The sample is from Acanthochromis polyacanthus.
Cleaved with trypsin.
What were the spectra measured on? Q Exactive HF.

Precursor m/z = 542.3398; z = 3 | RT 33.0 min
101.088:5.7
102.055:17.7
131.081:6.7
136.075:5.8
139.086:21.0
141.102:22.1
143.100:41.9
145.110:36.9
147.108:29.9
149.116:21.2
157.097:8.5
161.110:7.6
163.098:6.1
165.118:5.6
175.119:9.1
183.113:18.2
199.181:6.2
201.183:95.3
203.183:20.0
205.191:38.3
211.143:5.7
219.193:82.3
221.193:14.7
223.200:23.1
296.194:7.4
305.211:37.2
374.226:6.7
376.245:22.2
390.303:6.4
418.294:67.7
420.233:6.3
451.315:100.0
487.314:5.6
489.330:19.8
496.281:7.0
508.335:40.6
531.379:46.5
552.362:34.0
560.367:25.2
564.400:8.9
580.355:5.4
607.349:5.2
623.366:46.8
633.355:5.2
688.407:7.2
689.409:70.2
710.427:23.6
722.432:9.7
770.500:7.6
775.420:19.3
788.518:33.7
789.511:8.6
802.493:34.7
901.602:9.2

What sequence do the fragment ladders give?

For precursor m/z 542.3398 and charge 3+: neutral mass 1623.998 Da.

Beginning at water plus a proton (19.018), read the y ions from the C-terminus:
y1 451.315: +432.297 = K(+304.21)
y2 552.362: +101.047 = T
y4 710.427: +158.065 = perhaps A + S, or G + T (order unknown)
Remainder from the last y ion to MH+: 914.58 = a gap, not read here

Stepping through the b ions from the N-terminus, beginning from a proton (1.007):
b1 376.245: +375.238 = A with the terminal +304.21
b2 489.330: +113.085 = L/I
b3 560.367: +71.037 = A
b4 689.409: +129.042 = E
b5 802.493: +113.084 = L/I

b 802.493 plus y 710.427 differs from the neutral mass plus two protons by 113.09 = L/I

Together the steps give [iTRAQ8plex]-ALAELL[158.065 Da]TK[iTRAQ8plex], with each open stretch written as its mass. Any L could be I.

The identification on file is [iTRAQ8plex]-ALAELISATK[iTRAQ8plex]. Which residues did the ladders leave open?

The gap of 158.065 is SA, calculated 158.069.
Total: 1624.002 Da calculated, 1623.998 Da from the precursor.

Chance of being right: 99%
Assignments: {"102.055": "imm(E)", "305.211": "tag ion", "376.245": "b1", "451.315": "y1", "489.330": "b2", "552.362": "y2", "560.367": "b3", "689.409": "b4", "710.427": "y4", "802.493": "b5"}
Apparently also in the isolation window: [iTRAQ8plex]-LILSGLVDGK[iTRAQ8plex] [z=3] - y2 508.335, b2 531.379, y3 623.366, y4 722.432, b5 788.518, b6 901.602